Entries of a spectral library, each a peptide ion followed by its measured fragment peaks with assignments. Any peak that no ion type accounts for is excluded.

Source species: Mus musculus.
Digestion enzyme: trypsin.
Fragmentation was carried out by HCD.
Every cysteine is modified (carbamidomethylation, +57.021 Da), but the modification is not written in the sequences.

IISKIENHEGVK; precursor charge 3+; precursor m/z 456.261
102.055 52 immonium E
110.072 86 immonium H
129.102 999 y1-H2O
130.086 205 y1-NH3
147.113 241 y1
199.181 388 a2
227.175 50 b2
303.202 82 y3
311.208 35 int(ISK-H2O)
329.218 74 int(ISK)
381.151 46 int(ENH)
414.235 22 y4-H2O
432.245 58 y4
442.303 27 b4
524.273 39 b9-NH3²⁺
527.288 52 y9²⁺
562.293 25 y10-NH3²⁺
569.304 60 y5
570.803 95 y10²⁺
683.348 76 y6
794.383 37 y7-H2O
795.367 54 y7-NH3
812.390 182 y7
907.464 34 y8-H2O
908.451 30 y8-NH3
925.473 232 y8
Confidence: firm, 99%

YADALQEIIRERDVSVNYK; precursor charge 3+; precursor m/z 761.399
129.102 127 y1-H2O
130.086 101 y1-NH3
136.076 999 immonium Y
147.113 129 y1
187.072 19 int(AD)
207.113 303 a2
235.108 113 b2
258.109 33 int(QE)
292.166 16 y2-H2O
310.176 83 y2
350.135 115 b3
371.193 19 int(LQE)
393.176 15 a4
407.192 16 y3-NH3
421.172 23 b4
424.219 33 y3
645.022 22 y16³⁺
689.877 29 y11²⁺
707.045 11 y18³⁺
709.389 39 y6
746.421 18 y12²⁺
787.402 43 b13²⁺
810.934 17 y13²⁺
866.457 29 y14-NH3²⁺
874.969 39 y14²⁺
880.458 27 b15²⁺
923.002 14 y15-NH3²⁺
929.990 26 b16²⁺
931.511 51 y15²⁺
958.518 22 y16-NH3²⁺
967.029 71 y16²⁺
978.497 14 b17-NH3²⁺
987.008 134 b17²⁺
1015.543 13 y17-H2O²⁺
1016.031 44 y17-NH3²⁺
1024.542 125 y17²⁺
1051.053 12 y18-H2O²⁺
1051.550 35 y18-NH3²⁺
1060.061 89 y18²⁺
1068.542 16 b18²⁺
Confidence: firm, 99%

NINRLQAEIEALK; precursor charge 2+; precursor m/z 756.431
102.055 84 immonium E
129.103 615 y1-H2O
130.086 412 y1-NH3
147.113 999 y1
200.139 276 a2
201.087 86 int(AE)
228.134 144 b2
243.134 133 int(EI)
260.197 320 y2
331.235 235 y3
460.277 91 y4
470.253 175 b8²⁺
526.795 88 b9²⁺
739.418 181 b6
911.506 98 a8
939.499 781 b8
1024.587 100 a9
1052.574 159 b9
1181.622 422 b10
1252.652 390 b11
Confidence: firm, 99%